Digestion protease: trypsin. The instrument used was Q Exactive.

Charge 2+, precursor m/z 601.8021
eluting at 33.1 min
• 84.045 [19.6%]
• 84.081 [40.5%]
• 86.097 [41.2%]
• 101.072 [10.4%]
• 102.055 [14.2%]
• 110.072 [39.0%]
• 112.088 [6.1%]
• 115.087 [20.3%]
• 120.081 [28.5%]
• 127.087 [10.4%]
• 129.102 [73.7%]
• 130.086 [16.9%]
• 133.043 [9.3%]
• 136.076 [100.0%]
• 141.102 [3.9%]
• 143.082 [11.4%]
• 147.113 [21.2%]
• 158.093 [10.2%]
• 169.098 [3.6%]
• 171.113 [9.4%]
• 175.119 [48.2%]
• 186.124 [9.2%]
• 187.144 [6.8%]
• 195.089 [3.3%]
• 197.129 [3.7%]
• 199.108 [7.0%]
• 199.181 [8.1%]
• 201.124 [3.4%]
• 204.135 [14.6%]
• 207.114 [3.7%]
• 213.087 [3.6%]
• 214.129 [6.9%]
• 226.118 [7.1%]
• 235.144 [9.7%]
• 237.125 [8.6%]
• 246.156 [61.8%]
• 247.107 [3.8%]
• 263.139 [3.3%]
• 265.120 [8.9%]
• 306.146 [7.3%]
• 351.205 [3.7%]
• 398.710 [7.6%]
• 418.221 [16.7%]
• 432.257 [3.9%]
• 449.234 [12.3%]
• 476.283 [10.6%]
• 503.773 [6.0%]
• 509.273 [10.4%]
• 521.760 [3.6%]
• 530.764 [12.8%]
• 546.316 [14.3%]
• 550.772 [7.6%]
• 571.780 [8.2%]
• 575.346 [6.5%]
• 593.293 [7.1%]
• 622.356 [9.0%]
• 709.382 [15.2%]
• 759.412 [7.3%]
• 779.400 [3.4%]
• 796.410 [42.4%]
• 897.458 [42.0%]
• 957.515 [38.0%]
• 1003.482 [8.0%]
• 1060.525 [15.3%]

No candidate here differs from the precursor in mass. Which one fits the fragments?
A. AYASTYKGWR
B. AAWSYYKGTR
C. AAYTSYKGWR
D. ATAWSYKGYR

It is C, AAYTSYKGWR.

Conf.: 99%
Annotation: {"136.08": "immonium Y", "175.12": "y1", "796.41": "y6", "897.46": "y7", "84.08": "immonium K-NH3", "115.09": "a2", "418.22": "y3", "1060.53": "y8", "709.38": "y5", "546.32": "y4", "530.76": "y8²⁺", "449.23": "y7²⁺", "143.08": "b2", "158.09": "y1-NH3", "398.71": "y6²⁺", "306.15": "b3", "593.29": "prec-NH3²⁺", "112.09": "immonium R-NH3", "521.76": "y8-H2O²⁺"}